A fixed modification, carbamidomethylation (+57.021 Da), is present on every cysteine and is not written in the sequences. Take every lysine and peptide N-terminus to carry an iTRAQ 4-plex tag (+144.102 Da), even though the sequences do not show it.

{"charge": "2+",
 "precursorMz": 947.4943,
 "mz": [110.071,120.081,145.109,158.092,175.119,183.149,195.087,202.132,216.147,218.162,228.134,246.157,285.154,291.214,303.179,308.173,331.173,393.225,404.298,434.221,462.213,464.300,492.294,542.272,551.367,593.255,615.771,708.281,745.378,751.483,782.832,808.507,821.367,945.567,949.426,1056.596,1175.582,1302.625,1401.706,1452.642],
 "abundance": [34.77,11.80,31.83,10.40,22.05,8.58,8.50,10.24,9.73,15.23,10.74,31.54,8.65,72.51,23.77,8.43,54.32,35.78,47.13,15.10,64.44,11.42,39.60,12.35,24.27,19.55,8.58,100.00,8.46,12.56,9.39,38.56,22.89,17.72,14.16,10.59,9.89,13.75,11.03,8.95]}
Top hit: GEMMDLQHGSLFLK
Est. probability: 0.99
Calculated mass: 1892.9732 Da
Intensity explained: 69%
Backbone bonds with an ion: 13 of 13
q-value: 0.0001
From protein: L-lactate dehydrogenase A chain (Ldha, P06151)
Residues: 60-73
Observed mass: 1892.974 Da
Order not fixed by the main ion series: none
Ions assigned: {"Imm-H": 110.071, "Imm-F": 120.081, "tag ion": 145.109, "internal-HG": 195.087, "b1": 202.132, "y1": 291.214, "a2": 303.179, "b2": 331.173, "y2": 404.298, "a3": 434.221, "b3": 462.213, "y3": 551.367, "b4": 593.255, "b10++": 615.771, "b5": 708.281, "y5": 751.483, "y6": 808.507, "b6": 821.367, "y7": 945.567, "b7": 949.426, "y8-NH3": 1056.596}

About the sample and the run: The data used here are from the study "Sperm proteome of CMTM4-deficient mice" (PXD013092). The sample derives from Mus musculus. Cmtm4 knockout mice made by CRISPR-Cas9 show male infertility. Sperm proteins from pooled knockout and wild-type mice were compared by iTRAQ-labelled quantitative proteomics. Protease for the digest: trypsin. Spectra were acquired on Q Exactive.